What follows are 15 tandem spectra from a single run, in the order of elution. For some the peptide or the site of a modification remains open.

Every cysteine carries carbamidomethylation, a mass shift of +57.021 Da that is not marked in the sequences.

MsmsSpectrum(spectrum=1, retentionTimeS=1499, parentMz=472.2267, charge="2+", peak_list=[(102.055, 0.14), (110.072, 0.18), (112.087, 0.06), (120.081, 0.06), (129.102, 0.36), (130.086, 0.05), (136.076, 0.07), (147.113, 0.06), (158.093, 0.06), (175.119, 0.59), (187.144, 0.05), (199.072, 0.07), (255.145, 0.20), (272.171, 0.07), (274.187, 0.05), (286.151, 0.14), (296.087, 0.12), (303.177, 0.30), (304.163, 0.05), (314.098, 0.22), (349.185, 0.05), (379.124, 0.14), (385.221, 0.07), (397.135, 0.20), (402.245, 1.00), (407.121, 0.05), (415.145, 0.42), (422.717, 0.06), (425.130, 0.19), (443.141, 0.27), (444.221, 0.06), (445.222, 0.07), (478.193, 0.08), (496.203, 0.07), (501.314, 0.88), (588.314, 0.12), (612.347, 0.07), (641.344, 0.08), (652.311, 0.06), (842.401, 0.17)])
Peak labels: 175.119 (y1); 303.177 (y2); 402.245 (y3); 501.314 (y4); 842.401 (y7); 199.072 (b2); 314.098 (b3); 443.141 (b4); 158.093 (y1-NH3); 286.151 (y2-NH3); 385.221 (y3-NH3); 612.347 (y5-H2O); 296.087 (b3-H2O); 425.130 (b4-H2O); 415.145 (a4); 102.055 (Imm-E); 112.087 (Imm-R-NH3)
Likeliest peptide: TD(-18.01)DEVVQR - moderate, 70% or TDD(-18.01)EVVQR - very weak, 20%
Same sequence; the site is what is uncertain.

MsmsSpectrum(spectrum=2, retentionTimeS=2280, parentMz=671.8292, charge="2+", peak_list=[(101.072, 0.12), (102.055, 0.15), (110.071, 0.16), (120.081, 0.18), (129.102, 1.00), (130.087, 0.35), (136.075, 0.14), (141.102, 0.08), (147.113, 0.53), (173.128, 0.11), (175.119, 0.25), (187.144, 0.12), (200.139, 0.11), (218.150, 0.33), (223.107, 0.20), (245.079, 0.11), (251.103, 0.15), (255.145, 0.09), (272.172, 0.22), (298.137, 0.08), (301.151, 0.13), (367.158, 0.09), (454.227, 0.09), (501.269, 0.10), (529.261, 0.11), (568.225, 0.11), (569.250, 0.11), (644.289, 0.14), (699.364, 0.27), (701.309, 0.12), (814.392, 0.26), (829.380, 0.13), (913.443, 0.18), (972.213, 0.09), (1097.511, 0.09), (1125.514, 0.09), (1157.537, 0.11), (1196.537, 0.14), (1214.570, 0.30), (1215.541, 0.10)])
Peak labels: 147.113 (y1); 218.150 (y2); 699.364 (y7); 814.392 (y8); 1157.537 (y11); 1214.570 (y12); 301.151 (b3); 529.261 (b5); 644.289 (b6); 701.309 (b7); 1125.514 (b11); 1196.537 (b12); 129.102 (y1-H2O); 130.087 (y1-NH3); 200.139 (y2-H2O); 501.269 (a5); 1097.511 (a11); 102.055 (Imm-E)
Likeliest peptide: KGDEVDGVD(-18.01)EVAK - moderate, 70% or KGDEVDGVDE(-18.01)VAK - very weak, 15%
Same sequence; the site is what is uncertain.

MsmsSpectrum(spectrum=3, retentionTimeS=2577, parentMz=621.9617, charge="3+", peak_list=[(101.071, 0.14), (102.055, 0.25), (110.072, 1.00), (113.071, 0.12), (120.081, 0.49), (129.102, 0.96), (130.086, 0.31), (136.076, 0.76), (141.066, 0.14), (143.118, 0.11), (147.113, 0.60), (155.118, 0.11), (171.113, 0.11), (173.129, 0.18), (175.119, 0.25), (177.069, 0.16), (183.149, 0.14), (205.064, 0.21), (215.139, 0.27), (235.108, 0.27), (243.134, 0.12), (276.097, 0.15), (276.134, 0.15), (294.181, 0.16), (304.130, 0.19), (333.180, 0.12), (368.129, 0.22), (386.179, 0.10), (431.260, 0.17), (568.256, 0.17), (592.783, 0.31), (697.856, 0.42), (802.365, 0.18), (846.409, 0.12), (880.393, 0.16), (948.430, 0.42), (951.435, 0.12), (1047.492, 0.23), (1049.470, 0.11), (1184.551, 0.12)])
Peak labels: 147.113 (y1); 431.260 (y4); 948.430 (y8); 1047.492 (y9); 1184.551 (y10); 592.783 (y10^2+); 697.856 (y12^2+); 205.064 (b2); 368.129 (b3); 129.102 (y1-H2O); 130.086 (y1-NH3); 141.066 (b2-CH4SO); 304.130 (b3-CH4SO); 177.069 (a2); 110.072 (Imm-H); 136.076 (Imm-Y)
Likeliest peptide: M(+15.99)GYTPLHVGCHYGNIK at M+1 - very strong, 99%

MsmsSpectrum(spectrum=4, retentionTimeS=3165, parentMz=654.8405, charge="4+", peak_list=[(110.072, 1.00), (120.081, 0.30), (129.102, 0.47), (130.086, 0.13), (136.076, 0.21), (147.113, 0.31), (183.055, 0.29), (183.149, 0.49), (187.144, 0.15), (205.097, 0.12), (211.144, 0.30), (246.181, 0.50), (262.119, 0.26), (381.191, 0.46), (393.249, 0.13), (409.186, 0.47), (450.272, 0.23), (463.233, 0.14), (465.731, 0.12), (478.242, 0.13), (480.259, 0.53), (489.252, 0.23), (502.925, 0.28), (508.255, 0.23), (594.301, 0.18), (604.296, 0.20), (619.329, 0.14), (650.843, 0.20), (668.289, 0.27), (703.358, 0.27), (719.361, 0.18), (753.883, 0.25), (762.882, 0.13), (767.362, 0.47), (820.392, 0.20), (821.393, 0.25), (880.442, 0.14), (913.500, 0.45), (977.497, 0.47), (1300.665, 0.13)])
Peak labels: 147.113 (y1); 668.289 (y6); 767.362 (y7); 880.442 (y8); 977.497 (y9); 489.252 (y9^2+); 465.731 (b9^2+); 594.301 (b12^2+); 1300.665 (b13); 650.843 (b13^2+); 719.361 (b14^2+); 762.882 (b15^2+); 129.102 (y1-H2O); 130.086 (y1-NH3); 604.296 (y6-CH4SO); 703.358 (y7-CH4SO); 913.500 (y9-CH4SO); 753.883 (b15-H2O^2+); 110.072 (Imm-H)
Likeliest peptide: AGLNVHNSHVTGLHSLPIVSM(+15.99)TADK at M+2 - strong, 90%

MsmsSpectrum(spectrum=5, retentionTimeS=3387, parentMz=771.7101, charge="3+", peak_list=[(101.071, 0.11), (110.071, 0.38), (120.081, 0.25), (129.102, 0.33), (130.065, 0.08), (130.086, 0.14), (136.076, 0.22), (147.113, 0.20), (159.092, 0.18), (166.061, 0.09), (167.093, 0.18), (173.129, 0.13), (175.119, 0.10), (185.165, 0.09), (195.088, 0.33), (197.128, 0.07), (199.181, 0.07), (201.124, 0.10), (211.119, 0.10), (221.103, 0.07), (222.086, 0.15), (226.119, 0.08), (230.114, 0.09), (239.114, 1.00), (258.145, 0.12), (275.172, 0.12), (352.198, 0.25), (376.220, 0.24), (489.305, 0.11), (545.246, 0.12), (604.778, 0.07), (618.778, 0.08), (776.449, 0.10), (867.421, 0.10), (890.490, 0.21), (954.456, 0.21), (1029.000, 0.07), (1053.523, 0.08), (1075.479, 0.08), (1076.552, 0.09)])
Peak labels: 147.113 (y1); 275.172 (y2); 376.220 (y3); 489.305 (y4); 776.449 (y7); 890.490 (y8); 239.114 (b2); 352.198 (b3); 545.246 (b10^2+); 618.778 (b11^2+); 129.102 (y1-H2O); 130.086 (y1-NH3); 258.145 (y2-NH3); 1029.000 (y18-NH3^2+); 221.103 (b2-H2O); 211.119 (a2); 167.093 (int(HG-CO)); 173.129 (int(IS-CO)); 195.088 (int(HG)); 201.124 (int(IS)); 230.114 (int(TQ)); 101.071 (Imm-Q); 110.071 (Imm-H); 120.081 (Imm-F); 159.092 (Imm-W)
Likeliest peptide: THISNNHGNNFWNSSLLTQK at M+1 - very strong, 99%

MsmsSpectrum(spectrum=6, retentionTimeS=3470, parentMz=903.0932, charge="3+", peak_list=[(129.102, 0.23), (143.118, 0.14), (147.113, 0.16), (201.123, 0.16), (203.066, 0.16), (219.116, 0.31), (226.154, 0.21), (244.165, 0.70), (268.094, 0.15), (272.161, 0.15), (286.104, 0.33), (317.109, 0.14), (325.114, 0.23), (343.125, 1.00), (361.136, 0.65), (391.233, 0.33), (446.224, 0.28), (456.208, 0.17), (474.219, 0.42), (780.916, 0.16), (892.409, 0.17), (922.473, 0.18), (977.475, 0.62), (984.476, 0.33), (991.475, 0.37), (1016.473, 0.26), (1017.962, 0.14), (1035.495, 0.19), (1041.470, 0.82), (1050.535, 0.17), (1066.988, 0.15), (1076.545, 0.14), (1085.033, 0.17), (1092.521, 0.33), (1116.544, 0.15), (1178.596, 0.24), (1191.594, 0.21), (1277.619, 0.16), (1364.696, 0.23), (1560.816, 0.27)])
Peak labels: 147.113 (y1); 244.165 (y2); 391.233 (y3); 1041.470 (y9); 1066.988 (y19^2+); 203.066 (b2); 361.136 (b4); 474.219 (b5); 129.102 (y1-H2O); 226.154 (y2-H2O); 977.475 (y9-CH4SO); 1076.545 (y10-CH4SO); 286.104 (b3-H2O); 343.125 (b4-H2O); 456.208 (b5-H2O); 446.224 (a5); 201.123 (int(VT)); 272.161 (int(TGI))
Likeliest peptide: DSTGIVTPSGTFHQHVPAGYM(+15.99)DFPK at M+2 - strong, 90%

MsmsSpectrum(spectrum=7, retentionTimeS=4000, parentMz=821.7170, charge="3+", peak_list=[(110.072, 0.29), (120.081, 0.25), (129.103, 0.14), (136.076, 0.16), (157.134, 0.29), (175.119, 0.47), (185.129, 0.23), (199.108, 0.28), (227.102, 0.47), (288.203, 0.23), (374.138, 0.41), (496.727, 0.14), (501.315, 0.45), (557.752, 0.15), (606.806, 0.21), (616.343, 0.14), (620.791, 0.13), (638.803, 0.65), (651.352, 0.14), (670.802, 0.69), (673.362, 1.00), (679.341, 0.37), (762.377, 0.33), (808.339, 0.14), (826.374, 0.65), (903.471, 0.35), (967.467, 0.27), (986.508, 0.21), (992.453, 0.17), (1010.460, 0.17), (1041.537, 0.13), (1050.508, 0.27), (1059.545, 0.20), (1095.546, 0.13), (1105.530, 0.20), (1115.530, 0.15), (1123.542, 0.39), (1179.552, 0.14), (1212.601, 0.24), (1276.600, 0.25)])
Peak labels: 175.119 (y1); 288.203 (y2); 501.315 (y4); 616.343 (y5); 673.362 (y6); 557.752 (y9^2+); 670.802 (y11^2+); 185.129 (b2); 679.341 (b6); 826.374 (b7); 1010.460 (b9); 1123.542 (b10); 762.377 (b7-CH4SO); 992.453 (b9-H2O); 496.727 (b9-H2O^2+); 1059.545 (b10-CH4SO); 1105.530 (b10-H2O); 157.134 (a2); 1095.546 (a10); 199.108 (int(PE-CO)); 227.102 (int(PE)); 110.072 (Imm-H); 120.081 (Imm-F)
Likeliest peptide: LADELHM(+15.99)PSLPEMM(+31.99)FGDNVLR - weak, 50% or LADELHM(+15.99)PSLPEM(+31.99)MFGDNVLR - very weak, 35%
Same sequence; the site is what is uncertain.

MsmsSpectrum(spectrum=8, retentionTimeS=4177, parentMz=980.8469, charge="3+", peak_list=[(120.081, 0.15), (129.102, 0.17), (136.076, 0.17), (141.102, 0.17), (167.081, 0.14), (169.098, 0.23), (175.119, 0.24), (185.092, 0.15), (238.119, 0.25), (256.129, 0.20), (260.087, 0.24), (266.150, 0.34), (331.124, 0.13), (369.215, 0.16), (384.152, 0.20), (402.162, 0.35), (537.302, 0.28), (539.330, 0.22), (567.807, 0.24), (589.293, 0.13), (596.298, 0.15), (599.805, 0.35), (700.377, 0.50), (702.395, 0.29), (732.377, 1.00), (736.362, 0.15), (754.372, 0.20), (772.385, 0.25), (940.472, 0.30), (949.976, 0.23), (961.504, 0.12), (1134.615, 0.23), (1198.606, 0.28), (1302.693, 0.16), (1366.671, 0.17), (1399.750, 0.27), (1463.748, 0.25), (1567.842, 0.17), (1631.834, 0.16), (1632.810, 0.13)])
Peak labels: 175.119 (y1); 1198.606 (y10); 599.805 (y10^2+); 1463.748 (y13); 732.377 (y13^2+); 1631.834 (y15); 185.092 (b2); 772.385 (b9); 940.472 (b11); 567.807 (y10-CH4SO^2+); 1302.693 (y12-CH4SO); 1399.750 (y13-CH4SO); 700.377 (y13-CH4SO^2+); 1567.842 (y15-CH4SO); 167.081 (b2-H2O); 596.298 (b7-H2O); 754.372 (b9-H2O); 238.119 (int(SAP-H2O)); 256.129 (int(SAP)); 266.150 (int(PAP)); 369.215 (int(PSAL)); 537.302 (int(PAPSAL)); 120.081 (Imm-F)
Likeliest peptide: SPLGSTASAPAPSALPAPPAPPVFHGM(+15.99)LER at M+1 - strong, 90%

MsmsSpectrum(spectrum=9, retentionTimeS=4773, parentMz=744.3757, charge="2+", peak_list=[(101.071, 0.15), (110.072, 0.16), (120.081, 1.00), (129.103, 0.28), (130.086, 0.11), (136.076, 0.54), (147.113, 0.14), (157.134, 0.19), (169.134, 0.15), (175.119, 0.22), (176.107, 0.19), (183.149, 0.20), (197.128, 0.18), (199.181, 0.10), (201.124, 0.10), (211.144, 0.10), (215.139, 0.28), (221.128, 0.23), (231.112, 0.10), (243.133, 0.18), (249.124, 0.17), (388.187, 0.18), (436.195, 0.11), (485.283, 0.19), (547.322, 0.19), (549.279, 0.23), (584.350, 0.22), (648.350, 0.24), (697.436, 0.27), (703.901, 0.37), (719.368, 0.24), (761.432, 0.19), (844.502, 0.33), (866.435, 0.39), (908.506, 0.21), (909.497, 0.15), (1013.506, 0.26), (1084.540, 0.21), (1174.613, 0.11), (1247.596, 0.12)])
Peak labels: 175.119 (y1); 436.195 (y3); 549.279 (y4); 648.350 (y5); 761.432 (y6); 908.506 (y7); 249.124 (b2); 485.283 (y4-CH4SO); 584.350 (y5-CH4SO); 697.436 (y6-CH4SO); 844.502 (y7-CH4SO); 231.112 (b2-H2O); 221.128 (a2); 101.071 (Imm-Q); 120.081 (Imm-F)
Likeliest peptide: FTDSQFLVLM(+15.99)NR at M+1 - very strong, 99%

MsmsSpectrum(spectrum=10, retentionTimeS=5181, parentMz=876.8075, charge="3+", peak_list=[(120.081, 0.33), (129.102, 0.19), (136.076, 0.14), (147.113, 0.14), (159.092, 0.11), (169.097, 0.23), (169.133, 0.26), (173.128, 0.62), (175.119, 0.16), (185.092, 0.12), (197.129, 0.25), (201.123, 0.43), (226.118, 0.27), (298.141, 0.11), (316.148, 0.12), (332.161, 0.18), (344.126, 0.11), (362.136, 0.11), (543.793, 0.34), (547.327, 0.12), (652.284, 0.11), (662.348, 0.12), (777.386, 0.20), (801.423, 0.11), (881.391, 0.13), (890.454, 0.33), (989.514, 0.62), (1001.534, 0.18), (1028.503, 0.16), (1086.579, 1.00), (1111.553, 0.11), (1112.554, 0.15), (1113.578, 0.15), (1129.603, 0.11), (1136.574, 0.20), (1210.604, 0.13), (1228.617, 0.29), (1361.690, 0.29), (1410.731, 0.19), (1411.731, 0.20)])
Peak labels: 147.113 (y1); 547.327 (y5); 662.348 (y6); 777.386 (y7); 890.454 (y8); 989.514 (y9); 1086.579 (y10); 543.793 (y10^2+); 201.123 (b2); 1113.578 (b10); 1228.617 (b11); 129.102 (y1-H2O); 1210.604 (b11-H2O); 1410.731 (b13-H2O); 173.128 (a2); 169.133 (int(PV-CO)); 197.129 (int(PV)); 298.141 (int(DLS-H2O)); 316.148 (int(DLS)); 120.081 (Imm-F); 1411.731 (b13-H2O isotope)
Likeliest peptide: TVSLVHESFLDLSLPVLDDQSGKK at M+1 - strong, 90%

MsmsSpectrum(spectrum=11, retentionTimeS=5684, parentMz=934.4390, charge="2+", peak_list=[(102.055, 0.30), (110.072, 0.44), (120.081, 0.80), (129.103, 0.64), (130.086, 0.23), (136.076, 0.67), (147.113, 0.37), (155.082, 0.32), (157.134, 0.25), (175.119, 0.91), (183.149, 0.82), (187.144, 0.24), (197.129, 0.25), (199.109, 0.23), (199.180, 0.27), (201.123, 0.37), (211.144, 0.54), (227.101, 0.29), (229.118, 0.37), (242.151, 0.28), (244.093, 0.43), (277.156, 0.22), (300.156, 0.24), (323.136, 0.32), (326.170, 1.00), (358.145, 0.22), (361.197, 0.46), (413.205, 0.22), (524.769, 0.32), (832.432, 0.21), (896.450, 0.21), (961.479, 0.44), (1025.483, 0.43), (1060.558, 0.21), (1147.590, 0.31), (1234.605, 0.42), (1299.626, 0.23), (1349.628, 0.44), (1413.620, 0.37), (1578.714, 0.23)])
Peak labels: 175.119 (y1); 361.197 (y2); 896.450 (y6); 1025.483 (y7); 244.093 (b2); 1060.558 (y8-CH4SO); 1147.590 (y9-CH4SO); 323.136 (b3-H2O); 102.055 (a1); 326.170 (int(PLD)); 413.205 (int(PLDS)); 120.081 (Imm-F)
Likeliest peptide: ENPLDSSVEFM(+15.99)QIWR at M+1 - strong, 90%

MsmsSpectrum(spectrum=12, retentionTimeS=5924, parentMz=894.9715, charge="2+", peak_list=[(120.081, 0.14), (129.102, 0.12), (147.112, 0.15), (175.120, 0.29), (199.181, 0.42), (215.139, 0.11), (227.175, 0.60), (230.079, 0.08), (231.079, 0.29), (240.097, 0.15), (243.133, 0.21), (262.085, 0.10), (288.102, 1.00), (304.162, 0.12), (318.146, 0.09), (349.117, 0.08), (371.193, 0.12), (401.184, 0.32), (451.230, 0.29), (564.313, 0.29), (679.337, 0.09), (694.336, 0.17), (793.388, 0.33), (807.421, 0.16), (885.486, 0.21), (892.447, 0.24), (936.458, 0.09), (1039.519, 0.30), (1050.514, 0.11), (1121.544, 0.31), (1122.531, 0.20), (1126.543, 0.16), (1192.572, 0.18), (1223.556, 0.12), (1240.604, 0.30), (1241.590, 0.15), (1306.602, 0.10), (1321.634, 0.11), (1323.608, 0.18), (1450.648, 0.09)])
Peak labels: 147.112 (y1); 694.336 (y5); 807.421 (y6); 936.458 (y7); 1050.514 (y8); 1121.544 (y9); 1192.572 (y10); 227.175 (b2); 129.102 (y1-H2O); 199.181 (a2); 371.193 (int(LEQ))
Likeliest peptide: LLLEQAANEIW(+31.99)ESIK - strong, 85%

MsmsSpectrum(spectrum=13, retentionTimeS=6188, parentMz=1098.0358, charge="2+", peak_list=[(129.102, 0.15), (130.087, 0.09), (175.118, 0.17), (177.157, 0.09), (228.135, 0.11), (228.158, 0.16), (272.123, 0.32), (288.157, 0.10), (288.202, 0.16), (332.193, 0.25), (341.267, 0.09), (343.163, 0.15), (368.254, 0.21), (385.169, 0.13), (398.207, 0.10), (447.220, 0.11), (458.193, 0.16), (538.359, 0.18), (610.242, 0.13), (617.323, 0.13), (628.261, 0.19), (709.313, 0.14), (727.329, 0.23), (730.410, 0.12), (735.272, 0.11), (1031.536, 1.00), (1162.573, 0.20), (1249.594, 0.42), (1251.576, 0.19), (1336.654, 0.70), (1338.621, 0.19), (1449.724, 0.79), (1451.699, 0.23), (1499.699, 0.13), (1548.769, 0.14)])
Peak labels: 175.118 (y1); 288.202 (y2); 1031.536 (y8); 1162.573 (y9); 1249.594 (y10); 1449.724 (y12); 272.123 (b3); 343.163 (b4); 458.193 (b5); 628.261 (b7-H2O); 727.329 (b8-H2O); 228.135 (int(GVA)); 288.157 (int(STV))
Likeliest peptide: DGVADSTVISSMPCLLMELR at M+1 - very strong, 99%

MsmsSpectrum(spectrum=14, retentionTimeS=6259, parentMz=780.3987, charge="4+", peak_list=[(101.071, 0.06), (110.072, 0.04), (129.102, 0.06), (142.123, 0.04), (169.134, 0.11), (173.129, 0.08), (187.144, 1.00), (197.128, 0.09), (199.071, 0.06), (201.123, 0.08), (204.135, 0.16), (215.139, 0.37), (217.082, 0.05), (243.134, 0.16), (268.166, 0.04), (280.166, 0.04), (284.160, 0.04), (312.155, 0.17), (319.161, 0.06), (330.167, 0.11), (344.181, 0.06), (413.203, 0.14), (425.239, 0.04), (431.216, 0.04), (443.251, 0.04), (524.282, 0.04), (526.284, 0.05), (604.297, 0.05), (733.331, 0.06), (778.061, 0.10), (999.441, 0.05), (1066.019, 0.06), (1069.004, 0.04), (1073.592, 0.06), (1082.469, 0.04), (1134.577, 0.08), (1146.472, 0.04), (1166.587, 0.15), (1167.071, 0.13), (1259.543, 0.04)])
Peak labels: 204.135 (y2); 319.161 (y3); 604.297 (y6); 733.331 (y7); 999.441 (y9); 1146.472 (y10); 1259.543 (y11); 1166.587 (y21^2+); 778.061 (y21^3+); 215.139 (b2); 344.181 (b3); 431.216 (b4); 129.102 (y1-H2O); 1082.469 (y10-CH4SO); 197.128 (b2-H2O); 413.203 (b4-H2O); 526.284 (b5-H2O); 187.144 (a2); 173.129 (int(SI-CO)); 199.071 (int(ES-H2O)); 201.123 (int(SI)); 217.082 (int(ES)); 243.134 (int(IE)); 268.166 (int(PVA)); 312.155 (int(IES-H2O)); 330.167 (int(IES)); 443.251 (int(IESI)); 524.282 (int(PVAQQ)); 101.071 (Imm-Q); 110.072 (Imm-H)
Likeliest peptide: TIESILEPVAQQISHLVIM(+15.99)HEEGEVDGK at M+1 - moderate, 80%

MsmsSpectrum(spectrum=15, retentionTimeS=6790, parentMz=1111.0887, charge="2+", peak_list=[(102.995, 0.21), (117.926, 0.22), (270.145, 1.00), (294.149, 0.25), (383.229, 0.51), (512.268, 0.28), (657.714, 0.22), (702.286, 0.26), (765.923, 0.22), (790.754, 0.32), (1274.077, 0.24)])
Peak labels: 294.149 (y2); 270.145 (b2); 383.229 (b3); 512.268 (b4)
Likeliest peptide: (+27.99)-LQLETEIEALKEELLFM(+15.99)K - weak, 40%

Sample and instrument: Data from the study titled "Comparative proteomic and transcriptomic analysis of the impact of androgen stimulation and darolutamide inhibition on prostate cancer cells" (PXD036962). The specimen is from Homo sapiens. Sample details: strain: VCaP; material: prostate cancer cell line. Protease: trypsin. The measurements used Q Exactive Plus as the mass spectrometer and HCD for fragmentation.